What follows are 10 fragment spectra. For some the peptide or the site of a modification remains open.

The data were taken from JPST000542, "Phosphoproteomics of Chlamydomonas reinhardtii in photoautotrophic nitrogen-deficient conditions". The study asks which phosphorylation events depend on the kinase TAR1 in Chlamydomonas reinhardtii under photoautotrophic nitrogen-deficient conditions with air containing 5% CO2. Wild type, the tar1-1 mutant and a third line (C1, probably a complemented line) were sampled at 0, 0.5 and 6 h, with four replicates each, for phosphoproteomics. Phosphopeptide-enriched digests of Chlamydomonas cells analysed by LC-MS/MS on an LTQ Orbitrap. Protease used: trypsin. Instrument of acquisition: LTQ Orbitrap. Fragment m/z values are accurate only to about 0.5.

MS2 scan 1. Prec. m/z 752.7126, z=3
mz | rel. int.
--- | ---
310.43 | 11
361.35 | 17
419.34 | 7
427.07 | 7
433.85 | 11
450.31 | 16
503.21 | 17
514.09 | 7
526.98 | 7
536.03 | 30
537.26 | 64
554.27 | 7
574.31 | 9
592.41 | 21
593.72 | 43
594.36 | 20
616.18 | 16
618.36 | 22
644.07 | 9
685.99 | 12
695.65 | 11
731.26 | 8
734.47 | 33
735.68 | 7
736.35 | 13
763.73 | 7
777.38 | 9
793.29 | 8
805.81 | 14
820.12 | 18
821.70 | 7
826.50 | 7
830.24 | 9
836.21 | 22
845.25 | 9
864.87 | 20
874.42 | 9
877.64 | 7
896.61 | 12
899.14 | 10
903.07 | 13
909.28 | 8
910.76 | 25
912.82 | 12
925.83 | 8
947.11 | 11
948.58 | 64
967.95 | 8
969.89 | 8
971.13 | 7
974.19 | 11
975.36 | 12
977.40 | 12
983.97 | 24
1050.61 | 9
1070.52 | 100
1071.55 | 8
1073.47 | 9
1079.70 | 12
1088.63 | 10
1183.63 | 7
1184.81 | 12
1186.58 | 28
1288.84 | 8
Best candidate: AS(ph)PTPGGALAAVLPELIDAAADR
Conf.: tentative, 60%
Also possible: ASPT(ph)PGGALAAVLPELIDAAADR (speculative, 25%)
The fragments leave the site open.
Peak annotations (first sequence): 361.35 [y3 +ADR]; 503.21 [y5 +AA]; 618.36 [y6 +D]; 731.26 [y7 +I]; 1070.52 [y10 +PEL]; 536.03 [y10++]; 1183.63 [y11 +L]; 592.41 [y11++]; 910.76 [y19++]; 1073.47 [b12]; 537.26 [b12++]; 1186.58 [b13 +L]; 593.72 [b13++]; 763.73 [b16++ +PEL]; 820.12 [b17++ +I]; 877.64 [b18++ +D]; 912.82 [b19++ +A]; 948.58 [b20++ +A]; 983.97 [b21++ +A]; 826.50 [y8-H2O]; 734.47 [b9-H3PO4]; 1088.63 [b13-H3PO4]; 1071.55 [y10 13C]

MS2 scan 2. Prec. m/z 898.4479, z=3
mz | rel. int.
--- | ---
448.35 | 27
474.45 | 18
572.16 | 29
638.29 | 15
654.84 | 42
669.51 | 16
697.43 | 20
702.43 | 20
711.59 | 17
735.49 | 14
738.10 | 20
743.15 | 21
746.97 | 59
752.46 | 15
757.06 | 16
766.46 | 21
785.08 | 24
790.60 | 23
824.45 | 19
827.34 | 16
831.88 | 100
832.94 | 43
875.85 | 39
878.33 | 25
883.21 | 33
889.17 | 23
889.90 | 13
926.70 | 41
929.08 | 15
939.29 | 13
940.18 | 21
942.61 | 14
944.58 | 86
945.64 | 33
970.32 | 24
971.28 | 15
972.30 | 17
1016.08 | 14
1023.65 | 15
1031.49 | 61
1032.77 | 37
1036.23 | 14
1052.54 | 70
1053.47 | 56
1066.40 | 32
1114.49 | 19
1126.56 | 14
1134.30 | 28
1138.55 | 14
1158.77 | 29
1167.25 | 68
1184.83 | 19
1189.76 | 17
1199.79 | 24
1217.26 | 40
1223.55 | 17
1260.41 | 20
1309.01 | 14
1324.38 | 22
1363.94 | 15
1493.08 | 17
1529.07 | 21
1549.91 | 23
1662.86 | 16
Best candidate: S(ph)M(ox)SGIGGGGGLPAAVLAGLSPGTSQLVSR
Conf.: fair, 65%
Also possible: SM(ox)S(ph)GIGGGGGLPAAVLAGLSPGTSQLVSR (speculative, 35%)
The fragments leave the site open.
Peak annotations (first sequence): 474.45 [y4]; 790.60 [y7 +TSQ]; 944.58 [y9 +PG]; 1031.49 [y10 +S]; 1032.77 [y23++]; 572.16 [b5]; 970.32 [b11]; 1138.55 [b13 +PA]; 654.84 [b15++ +AV]; 711.59 [b16++ +L]; 746.97 [b17++ +A]; 1662.86 [b19 +GL]; 831.88 [b19++]; 875.85 [b20++ +S]; 1167.25 [b26++]; 1260.41 [b28++ +VS]; 1126.56 [y11-H2O]; 738.10 [b17-H2O++]; 766.46 [b18-H2O++]; 702.43 [b16-H2O++ or b9-H3PO4]; 743.15 [b8 or y15++]; 945.64 [y9 13C]; 971.28 [b11 13C]

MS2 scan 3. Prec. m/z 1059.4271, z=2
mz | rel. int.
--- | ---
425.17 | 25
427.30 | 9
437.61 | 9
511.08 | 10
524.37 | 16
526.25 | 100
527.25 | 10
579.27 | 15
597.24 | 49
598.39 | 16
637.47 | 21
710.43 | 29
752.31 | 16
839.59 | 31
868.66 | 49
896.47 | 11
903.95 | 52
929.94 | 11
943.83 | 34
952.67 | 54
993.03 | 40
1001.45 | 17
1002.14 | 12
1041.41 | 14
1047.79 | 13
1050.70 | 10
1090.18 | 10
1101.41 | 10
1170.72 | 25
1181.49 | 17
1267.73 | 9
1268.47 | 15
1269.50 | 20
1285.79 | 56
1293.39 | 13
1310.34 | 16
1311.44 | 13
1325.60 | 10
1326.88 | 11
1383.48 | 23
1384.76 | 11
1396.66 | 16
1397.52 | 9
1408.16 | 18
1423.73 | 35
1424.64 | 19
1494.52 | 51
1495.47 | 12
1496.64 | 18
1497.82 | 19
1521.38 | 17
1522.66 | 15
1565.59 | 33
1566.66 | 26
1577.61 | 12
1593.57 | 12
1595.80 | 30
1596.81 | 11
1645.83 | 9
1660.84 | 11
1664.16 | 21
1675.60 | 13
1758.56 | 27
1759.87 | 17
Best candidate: GGVAGLS(ph)LDS(ph)M(ox)DELATYSR
Conf.: firm, 99%
Peak annotations: 425.17 [y3 +YSR]; 526.25 [y4 +T]; 597.24 [y5 +A]; 710.43 [y6 +L]; 839.59 [y7 +E]; 1101.41 [y9 +M(ox)D]; 1268.47 [y10 +S(ph)]; 1383.48 [y11 +D]; 1496.64 [y12 +L]; 952.67 [y16++]; 1521.38 [b14]; 579.27 [y5-H2O]; 1565.59 [y13-H3PO4]; 868.66 [y15-H3PO4++]; 903.95 [y16-H3PO4++]; 943.83 [y16-H2O++]; 524.37 [b7-H3PO4]; 637.47 [b8-H3PO4]; 752.31 [b9-H3PO4]; 1181.49 [b12-H3PO4]; 1494.52 [b15-H3PO4]; 1675.60 [b16-H2O]; 427.30 [a6]; 1758.56 [y14-H2O or b17-H3PO4]; 527.25 [y4 13C]; 598.39 [y5 13C]; 1495.47 [b15-H3PO4 13C]; 1497.82 [y12 13C]; 1566.66 [y13-H3PO4 13C]

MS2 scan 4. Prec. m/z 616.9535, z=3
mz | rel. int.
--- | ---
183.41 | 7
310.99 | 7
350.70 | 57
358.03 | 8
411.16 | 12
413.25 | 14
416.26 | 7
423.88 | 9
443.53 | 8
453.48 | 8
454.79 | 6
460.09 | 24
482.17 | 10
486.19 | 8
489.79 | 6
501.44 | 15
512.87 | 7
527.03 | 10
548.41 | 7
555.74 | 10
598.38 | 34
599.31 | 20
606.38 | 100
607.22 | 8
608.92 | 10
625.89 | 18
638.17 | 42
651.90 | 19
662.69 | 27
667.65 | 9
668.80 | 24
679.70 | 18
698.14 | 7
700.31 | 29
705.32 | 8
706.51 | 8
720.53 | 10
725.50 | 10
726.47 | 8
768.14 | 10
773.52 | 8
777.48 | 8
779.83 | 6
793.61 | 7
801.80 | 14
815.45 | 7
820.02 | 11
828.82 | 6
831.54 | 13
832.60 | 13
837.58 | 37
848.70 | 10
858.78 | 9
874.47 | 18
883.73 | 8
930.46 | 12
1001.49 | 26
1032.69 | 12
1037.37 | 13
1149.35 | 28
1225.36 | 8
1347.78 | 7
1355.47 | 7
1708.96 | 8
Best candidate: S(ph)M(ox)PLLPIADDPVEAER
Conf.: good, 90%
Peak annotations: 700.31 [y6]; 350.70 [y6++]; 815.45 [y7 +D]; 930.46 [y8 +D]; 1001.49 [y9 +A]; 501.44 [y9++]; 606.38 [y11++ +PI]; 662.69 [y12++ +L]; 768.14 [y14++ +PL]; 638.17 [b5]; 460.09 [b8++ +PIA]; 1149.35 [b10 +DD]; 773.52 [b14++]; 837.58 [b15++ +E]; 358.03 [y3-NH3]; 486.19 [y4-H2O]; 832.60 [y15-H2O++]; 411.16 [b8-H3PO4++]; 828.82 [b15-H2O++]

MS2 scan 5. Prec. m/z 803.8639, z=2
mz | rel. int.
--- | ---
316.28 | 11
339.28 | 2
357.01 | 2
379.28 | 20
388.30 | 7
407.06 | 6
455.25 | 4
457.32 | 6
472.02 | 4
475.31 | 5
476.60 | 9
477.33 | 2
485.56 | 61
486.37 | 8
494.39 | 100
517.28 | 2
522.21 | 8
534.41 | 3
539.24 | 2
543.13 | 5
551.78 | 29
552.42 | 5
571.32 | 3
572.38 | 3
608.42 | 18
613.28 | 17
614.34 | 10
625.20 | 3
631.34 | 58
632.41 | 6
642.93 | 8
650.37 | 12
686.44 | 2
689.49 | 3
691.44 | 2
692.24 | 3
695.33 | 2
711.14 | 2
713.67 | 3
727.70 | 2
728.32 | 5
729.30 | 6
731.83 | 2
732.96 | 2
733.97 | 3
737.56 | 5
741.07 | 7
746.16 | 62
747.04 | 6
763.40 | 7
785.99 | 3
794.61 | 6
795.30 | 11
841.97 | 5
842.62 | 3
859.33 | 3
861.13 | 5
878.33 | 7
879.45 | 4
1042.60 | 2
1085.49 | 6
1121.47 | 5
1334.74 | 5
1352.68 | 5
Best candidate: (pyro)-QLS(ph)IDQLDNEGRR
Conf.: firm, 99%
Peak annotations: 388.30 [y3 +GRR]; 517.28 [y4 +E]; 631.34 [y5 +N]; 746.16 [y6 +D]; 859.33 [y7 +L]; 494.39 [y8++ +Q]; 551.78 [y9++ +D]; 608.42 [y10++ +I]; 613.28 [y5-H2O]; 728.32 [y6-H2O]; 729.30 [y6-NH3]; 485.56 [y8-H2O++]; 1085.49 [y9-NH3]; 407.06 [b4-H3PO4]; 522.21 [b5-H3PO4]; 650.37 [b6-H3PO4]; 763.40 [b7-H3PO4]; 878.33 [b8-H3PO4]; 1121.47 [b10-H3PO4]; 1334.74 [b12-H3PO4]; 477.33 [a4]; 632.41 [y5 13C]; 747.04 [y6 13C]; 879.45 [b8-H3PO4 13C]

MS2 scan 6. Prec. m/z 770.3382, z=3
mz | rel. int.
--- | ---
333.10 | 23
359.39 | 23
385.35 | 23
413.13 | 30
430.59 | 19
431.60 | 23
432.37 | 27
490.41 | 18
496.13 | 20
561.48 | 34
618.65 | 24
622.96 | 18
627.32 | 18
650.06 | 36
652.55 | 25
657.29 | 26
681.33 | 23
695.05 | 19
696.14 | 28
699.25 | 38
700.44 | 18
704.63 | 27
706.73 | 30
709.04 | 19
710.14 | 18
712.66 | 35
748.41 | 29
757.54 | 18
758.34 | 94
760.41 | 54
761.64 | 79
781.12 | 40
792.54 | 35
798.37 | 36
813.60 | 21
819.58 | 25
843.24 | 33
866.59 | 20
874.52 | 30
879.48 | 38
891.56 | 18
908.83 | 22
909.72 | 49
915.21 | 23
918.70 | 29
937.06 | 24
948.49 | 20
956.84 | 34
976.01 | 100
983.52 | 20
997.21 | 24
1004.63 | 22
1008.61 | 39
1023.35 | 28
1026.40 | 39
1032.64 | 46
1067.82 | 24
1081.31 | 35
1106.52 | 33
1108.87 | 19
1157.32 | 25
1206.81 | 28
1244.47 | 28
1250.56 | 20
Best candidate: M(ox)GSLS(ph)LESETIGESTM(ox)NALAR
Conf.: tentative, 55%
Also possible: M(ox)GS(ph)LSLESETIGESTM(ox)NALAR (speculative, 30%); another sequence or form (speculative, 15%)
The fragments leave the site open.
Peak annotations (first sequence): 359.39 [y3 +LAR]; 430.59 [y4 +A]; 792.54 [y7 +TM(ox)N]; 879.48 [y8 +S]; 1008.61 [y9 +E]; 748.41 [y14++]; 1244.47 [b11]; 622.96 [b11++]; 976.01 [b18++]; 1032.64 [b19++ +L]; 874.52 [b16-H2O++]; 891.56 [b17-H3PO4++]; 983.52 [b19-H3PO4++]

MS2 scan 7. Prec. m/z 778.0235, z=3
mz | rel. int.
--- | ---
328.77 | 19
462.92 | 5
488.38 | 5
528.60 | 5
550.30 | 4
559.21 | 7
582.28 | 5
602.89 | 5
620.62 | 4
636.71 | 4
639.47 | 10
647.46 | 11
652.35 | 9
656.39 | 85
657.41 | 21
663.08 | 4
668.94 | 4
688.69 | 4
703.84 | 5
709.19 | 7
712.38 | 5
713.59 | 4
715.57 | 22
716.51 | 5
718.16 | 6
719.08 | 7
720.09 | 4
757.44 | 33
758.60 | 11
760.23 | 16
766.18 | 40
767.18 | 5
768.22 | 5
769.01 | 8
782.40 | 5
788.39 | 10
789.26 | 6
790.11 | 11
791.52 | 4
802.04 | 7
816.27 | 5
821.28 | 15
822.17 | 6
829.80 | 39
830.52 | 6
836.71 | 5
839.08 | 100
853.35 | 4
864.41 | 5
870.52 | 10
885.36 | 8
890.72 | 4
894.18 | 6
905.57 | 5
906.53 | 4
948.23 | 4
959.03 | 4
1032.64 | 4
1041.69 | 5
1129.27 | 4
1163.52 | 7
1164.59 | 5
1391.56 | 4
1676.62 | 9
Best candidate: AVGGGADQGS(ph)PGELDALTPAGQQR
Conf.: firm, 99%
Peak annotations: 488.38 [y4]; 559.21 [y5 +A]; 656.39 [y6 +P]; 757.44 [y7 +T]; 870.52 [y8 +L]; 1163.52 [b13]; 582.28 [b13++]; 1391.56 [b15 +LD]; 788.39 [b17++ +AL]; 1032.64 [y22-H3PO4++]; 782.40 [b10-H3PO4]; 647.46 [b15-H3PO4++]; 328.77 [y6++ or b8++]; 790.11 [b18-H3PO4++ or y16-H3PO4++]; 829.80 [b18-H2O++ or y16-H2O++]; 839.08 [y16++ or b18++]; 1676.62 [b18 or y16]; 657.41 [y6 13C]; 758.60 [y7 13C]; 1164.59 [b13 13C]

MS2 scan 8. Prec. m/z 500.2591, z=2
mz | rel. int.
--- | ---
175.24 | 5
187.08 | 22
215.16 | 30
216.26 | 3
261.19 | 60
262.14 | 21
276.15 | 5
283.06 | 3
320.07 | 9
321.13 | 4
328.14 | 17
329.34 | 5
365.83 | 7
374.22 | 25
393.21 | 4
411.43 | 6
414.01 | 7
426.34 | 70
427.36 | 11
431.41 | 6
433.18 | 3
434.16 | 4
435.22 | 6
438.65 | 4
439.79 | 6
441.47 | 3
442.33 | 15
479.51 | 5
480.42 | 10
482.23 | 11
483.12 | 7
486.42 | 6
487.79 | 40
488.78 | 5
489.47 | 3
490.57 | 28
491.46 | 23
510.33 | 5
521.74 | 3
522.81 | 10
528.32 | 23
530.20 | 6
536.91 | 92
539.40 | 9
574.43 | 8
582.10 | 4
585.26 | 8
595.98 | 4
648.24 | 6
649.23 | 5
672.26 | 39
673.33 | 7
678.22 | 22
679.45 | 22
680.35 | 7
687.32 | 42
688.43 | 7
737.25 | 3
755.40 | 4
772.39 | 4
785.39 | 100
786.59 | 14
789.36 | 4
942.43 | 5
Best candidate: TLLSLGS(ph)TK
Conf.: good, 95%
Peak annotations: 585.26 [y5]; 672.26 [y6 +S]; 785.39 [y7 +L]; 393.21 [y7++]; 215.16 [b2 +TL]; 328.14 [b3 +L]; 528.32 [b5 +SL]; 374.22 [y4-H3PO4]; 574.43 [y6-H3PO4]; 687.32 [y7-H3PO4]; 510.33 [b5-H2O]; 755.40 [b8-H3PO4]; 187.08 [a2]; 673.33 [y6 13C]; 688.43 [y7-H3PO4 13C]

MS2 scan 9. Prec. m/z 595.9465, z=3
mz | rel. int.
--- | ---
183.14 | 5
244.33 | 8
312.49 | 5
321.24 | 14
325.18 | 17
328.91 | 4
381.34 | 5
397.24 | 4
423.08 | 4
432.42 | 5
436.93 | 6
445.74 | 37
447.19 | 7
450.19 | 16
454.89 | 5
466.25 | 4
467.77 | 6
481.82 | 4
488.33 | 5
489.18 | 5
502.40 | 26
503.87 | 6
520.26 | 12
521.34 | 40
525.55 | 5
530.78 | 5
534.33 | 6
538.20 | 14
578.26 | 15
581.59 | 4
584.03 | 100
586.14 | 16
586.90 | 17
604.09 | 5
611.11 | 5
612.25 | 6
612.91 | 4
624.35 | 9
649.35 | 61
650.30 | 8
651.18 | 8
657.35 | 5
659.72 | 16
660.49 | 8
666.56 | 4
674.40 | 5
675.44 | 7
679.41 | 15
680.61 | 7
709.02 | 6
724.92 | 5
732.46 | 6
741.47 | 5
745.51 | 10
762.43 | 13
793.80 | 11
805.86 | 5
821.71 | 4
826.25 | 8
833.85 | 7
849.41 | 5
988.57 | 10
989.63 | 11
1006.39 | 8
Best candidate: EADLKAS(ph)QTLQAESSK
Conf.: fair, 75%
Also possible: EADLKASQT(ph)LQAESSK (speculative, 20%)
The fragments leave the site open.
Peak annotations (first sequence): 321.24 [y3 +SSK]; 450.19 [y4 +E]; 521.34 [y5 +A]; 649.35 [y6 +Q]; 325.18 [y6++]; 762.43 [y7 +L]; 679.41 [y12++]; 793.80 [y14++ +DL]; 530.78 [y10-H3PO4++]; 183.14 [b2-H2O]; 520.26 [b10-H3PO4++]; 624.35 [b11-H2O++]; 650.30 [y6 13C]

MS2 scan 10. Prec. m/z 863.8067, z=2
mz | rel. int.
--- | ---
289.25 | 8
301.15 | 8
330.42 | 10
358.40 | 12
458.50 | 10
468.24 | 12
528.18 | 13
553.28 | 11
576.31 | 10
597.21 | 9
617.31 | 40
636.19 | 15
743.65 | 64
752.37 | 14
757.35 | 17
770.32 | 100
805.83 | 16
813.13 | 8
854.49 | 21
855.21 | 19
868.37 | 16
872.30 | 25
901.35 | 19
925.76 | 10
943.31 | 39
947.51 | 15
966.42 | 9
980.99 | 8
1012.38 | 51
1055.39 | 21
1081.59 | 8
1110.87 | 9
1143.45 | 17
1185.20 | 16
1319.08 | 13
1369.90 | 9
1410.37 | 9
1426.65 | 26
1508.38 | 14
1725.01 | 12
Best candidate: DGGAGGAGEAEAS(ph)PGDEEA
Conf.: firm, 99%
Peak annotations: 617.31 [y6]; 855.21 [y8 +AS(ph)]; 1055.39 [y10 +AE]; 1426.65 [y15]; 301.15 [b4]; 358.40 [b5 +G]; 743.65 [b10]; 872.30 [b11 +E]; 943.31 [b12 +A]; 1508.38 [b17]; 757.35 [y8-H3PO4]; 966.42 [y9-H2O]; 1143.45 [y12-H3PO4]; 468.24 [b7-H2O]; 1012.38 [b13-H3PO4]; 1410.37 [b17-H3PO4]; 770.32 [b18-H3PO4++]